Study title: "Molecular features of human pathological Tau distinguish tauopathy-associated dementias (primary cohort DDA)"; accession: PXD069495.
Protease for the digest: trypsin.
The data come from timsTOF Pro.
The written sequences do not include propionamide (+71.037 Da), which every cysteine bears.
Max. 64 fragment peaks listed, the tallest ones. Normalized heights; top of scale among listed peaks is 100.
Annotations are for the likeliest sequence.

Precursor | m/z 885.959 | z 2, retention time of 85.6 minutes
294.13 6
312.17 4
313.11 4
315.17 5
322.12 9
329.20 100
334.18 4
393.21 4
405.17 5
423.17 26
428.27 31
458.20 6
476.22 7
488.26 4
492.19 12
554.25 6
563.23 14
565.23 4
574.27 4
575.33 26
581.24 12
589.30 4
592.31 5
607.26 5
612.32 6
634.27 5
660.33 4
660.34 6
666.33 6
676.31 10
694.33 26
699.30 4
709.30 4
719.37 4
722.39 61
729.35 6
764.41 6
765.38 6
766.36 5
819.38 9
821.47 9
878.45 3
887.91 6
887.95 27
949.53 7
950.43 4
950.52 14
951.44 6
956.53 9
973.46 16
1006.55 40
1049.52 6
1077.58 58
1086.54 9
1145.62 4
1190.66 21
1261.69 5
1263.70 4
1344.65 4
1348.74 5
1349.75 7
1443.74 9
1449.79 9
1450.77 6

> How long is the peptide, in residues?
Residue count: 16.

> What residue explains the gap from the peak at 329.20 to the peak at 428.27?
The gap comes to 99.07. The residue that fits is valine (V), residue mass 99.07.

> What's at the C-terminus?
Arginine (R)

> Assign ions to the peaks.
294.13 → a2
312.17 → y3-NH3
322.12 → b2
329.20 → y3
405.17 → b3-H2O
423.17 → b3
428.27 → y4
492.19 → b4-H2O
563.23 → b5-H2O
575.33 → y5
581.24 → b5
666.33 → a6
676.31 → b6-H2O
694.33 → b6
722.39 → y6
821.47 → y7
949.53 → y8
950.43 → b9
1006.55 → y9
1049.52 → b10
1077.58 → y10
1190.66 → y11
1261.69 → y12
1348.74 → y13
1349.75 → y13 iso1
1449.79 → y14

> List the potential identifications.
* CFTSALAGQVFFVPGR - near certain

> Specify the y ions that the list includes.
y3, y4, y5, y6, y7, y8, y9, y10, y11, y12, y13 and y14.